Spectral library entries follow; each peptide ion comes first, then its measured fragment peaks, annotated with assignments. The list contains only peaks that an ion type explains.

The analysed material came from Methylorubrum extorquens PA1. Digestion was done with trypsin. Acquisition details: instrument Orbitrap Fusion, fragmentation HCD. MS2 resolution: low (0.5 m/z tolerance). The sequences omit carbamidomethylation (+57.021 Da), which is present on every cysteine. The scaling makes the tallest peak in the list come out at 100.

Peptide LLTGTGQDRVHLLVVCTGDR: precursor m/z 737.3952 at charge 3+
992.8,100 = y18++ / 942.3,47 = y17++ / 199.1,42 = a2 / 731.5,32 = prec-H2O+++
662.3,27 = y18+++ / 646.6,26 = b12++ / 703.1,25 = b13++ / 589.9,23 = b11++
919.6,22 = y8 / 227.2,20 = b2 / 707.5,17 = y6 / 806.7,16 = y7
913.9,16 = y16++ / 752.6,15 = b14++ / 608.4,14 = y5 / 713.2,14 = y12++
576.1,13 = y15+++ / 863.2,12 = y15++ / 700.1,11 = y19+++ / 1032.9,10 = y9
175.1,10 = y1 / 637.6,9 = b12-H2O++ / 581.0,9 = b11-H2O++ / 802.0,9 = b15++
920.7,9 = y8 isotope / 834.7,8 = y14++ / 609.4,6 = y5 isotope / 468.3,6 = b5-H2O
Confidence: firm